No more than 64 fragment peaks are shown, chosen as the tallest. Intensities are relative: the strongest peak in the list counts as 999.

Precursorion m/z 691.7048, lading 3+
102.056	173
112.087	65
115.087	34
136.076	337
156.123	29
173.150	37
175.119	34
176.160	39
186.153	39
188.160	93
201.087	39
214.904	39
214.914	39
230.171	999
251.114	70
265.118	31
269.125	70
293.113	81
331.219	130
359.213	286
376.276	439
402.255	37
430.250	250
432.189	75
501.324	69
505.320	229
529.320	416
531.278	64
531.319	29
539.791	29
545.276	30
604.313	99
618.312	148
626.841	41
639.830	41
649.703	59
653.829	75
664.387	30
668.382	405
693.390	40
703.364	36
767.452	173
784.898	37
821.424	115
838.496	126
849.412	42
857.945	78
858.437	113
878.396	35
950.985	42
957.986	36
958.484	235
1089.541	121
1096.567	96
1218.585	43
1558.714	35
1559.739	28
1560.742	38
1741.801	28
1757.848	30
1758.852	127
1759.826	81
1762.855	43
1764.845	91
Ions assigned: 102.056 immonium E, 112.087 immonium R-NH3, 136.076 immonium Y, 201.087 internal EA, 230.171 whole tag, 265.118 internal YE-CO, 293.113 internal YE, 331.219 a1, 359.213 b1, 376.276 y1, 402.255 a2, 430.250 b2, 501.324 a3, 505.320 y2, 529.320 b3, 539.791 y7-H2O²⁺, 545.276 b7-NH3²⁺, 618.312 b8²⁺, 626.841 y8²⁺, 653.829 b9²⁺, 668.382 y3, 703.364 b10²⁺, 767.452 y4, 784.898 b11²⁺, 821.424 b5, 838.496 y5, 849.412 b12²⁺, 857.945 y12²⁺, 1089.541 b7-NH3, 1096.567 y7, 1218.585 b8-NH3
Top hit: (+229.16)-EAVYEREEAVYEK(+229.16), 99%
PTMs: a TMT 6/10/11-plex tag on the N-terminus and a TMT 6/10/11-plex tag on K13
Formula: C87[13C]8H147N19[15N]2O30
Monoisotopic mass: 2072.0832 Da
Precursor error: +4.5 ppm
Explained intensity: 73%
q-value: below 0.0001
From protein: Titin (Ttn, A2ASS6)
Location: 9941-9953
Organism: Mus musculus

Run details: Sample source (organism): Mus musculus. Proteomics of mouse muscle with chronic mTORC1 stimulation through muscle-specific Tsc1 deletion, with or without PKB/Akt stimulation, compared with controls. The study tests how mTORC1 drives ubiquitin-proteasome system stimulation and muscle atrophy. Proteins were subjected to digestion with trypsin. The data come from Q Exactive HF.